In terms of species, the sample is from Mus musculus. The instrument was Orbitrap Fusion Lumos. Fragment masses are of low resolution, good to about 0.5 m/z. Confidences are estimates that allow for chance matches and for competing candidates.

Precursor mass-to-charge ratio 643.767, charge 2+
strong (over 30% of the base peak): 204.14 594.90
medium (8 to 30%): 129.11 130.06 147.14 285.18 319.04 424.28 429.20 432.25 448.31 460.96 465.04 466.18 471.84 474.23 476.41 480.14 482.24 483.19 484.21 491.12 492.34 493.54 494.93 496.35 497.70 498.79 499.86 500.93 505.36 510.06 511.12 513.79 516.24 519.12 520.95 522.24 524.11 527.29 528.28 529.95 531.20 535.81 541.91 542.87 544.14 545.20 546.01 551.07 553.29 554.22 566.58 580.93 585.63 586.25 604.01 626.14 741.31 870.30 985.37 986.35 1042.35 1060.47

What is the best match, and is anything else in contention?
RKS[+79.9663]EEEEDGK [0.99]

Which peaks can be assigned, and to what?
mz,ion
147.14,y1
204.14,y2
319.04,y3
448.31,y4
285.18,b2
483.19,b4-H3PO4
741.31,b6-H3PO4
870.30,b7-H3PO4
1042.35,b9-H3PO4
424.28,a3
553.29,a4
129.11,a1 or y1-H2O
985.37,b8-H3PO4 or y8-NH3
594.90,precursor-H3PO4 2+

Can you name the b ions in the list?
b2.

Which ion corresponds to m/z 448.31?
The peak at m/z 448.31 is y4: the last 4 residues (EDGK), charge 1+.

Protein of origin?
DNA topoisomerase 1 (Top1, Q04750), residues 165 to 174.